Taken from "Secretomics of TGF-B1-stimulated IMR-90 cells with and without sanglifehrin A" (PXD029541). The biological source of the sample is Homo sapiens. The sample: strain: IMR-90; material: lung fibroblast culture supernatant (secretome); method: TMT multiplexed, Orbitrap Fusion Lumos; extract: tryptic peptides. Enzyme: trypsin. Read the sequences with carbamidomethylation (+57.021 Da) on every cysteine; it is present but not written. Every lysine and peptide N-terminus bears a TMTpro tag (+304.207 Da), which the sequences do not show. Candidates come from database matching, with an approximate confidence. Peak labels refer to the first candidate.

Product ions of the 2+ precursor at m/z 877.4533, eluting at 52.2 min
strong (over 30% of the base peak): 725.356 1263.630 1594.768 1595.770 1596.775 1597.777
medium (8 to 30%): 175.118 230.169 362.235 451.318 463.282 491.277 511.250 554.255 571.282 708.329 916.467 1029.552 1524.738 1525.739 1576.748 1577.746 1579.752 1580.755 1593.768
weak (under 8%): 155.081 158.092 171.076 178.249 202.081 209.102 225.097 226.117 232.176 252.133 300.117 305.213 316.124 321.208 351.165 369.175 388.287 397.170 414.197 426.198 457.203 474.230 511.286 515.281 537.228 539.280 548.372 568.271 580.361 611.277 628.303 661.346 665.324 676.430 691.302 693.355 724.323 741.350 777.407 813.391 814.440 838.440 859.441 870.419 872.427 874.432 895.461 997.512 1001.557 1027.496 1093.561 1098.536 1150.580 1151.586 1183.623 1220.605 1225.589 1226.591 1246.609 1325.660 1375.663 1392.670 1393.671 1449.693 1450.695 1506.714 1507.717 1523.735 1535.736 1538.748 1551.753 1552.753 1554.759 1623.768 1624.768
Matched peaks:
175.118	y1 +R
474.230	y4 +P(ox)GE
571.282	y5 +P
628.303	y6 +G
725.356	y7 +P
838.440	y8 +L
895.461	y9 +G
1093.561	y11 +PT
1150.580	y12 +G
1263.630	y13 +P(ox)
1392.670	y14 +E
362.235	b1 +G
491.277	b2 +E
661.346	b4 +P(ox)G
859.441	b6 +PT
916.467	b7 +G
1029.552	b8 +L
1183.623	b10 +PG
158.092	y1-NH3
457.203	y4-NH3
554.255	y5-NH3
611.277	y6-NH3
708.329	y7-NH3
1246.609	y13-NH3
463.282	a2
1001.557	a8
252.133	internal PGP
300.117	internal EP(ox)G
369.175	internal P(ox)GPT
397.170	internal EP(ox)GP
426.198	internal P(ox)GPTG
539.280	internal P(ox)GPTGL
305.213	cleaved tag
1151.586	y12 13C
Candidate: GEP(ox)GPTGLPGPP(ox)GER
Confidence in the match: 0.75
Not ruled out: something unlisted (prob. 0.25)
Neutral mass: 1752.892 Da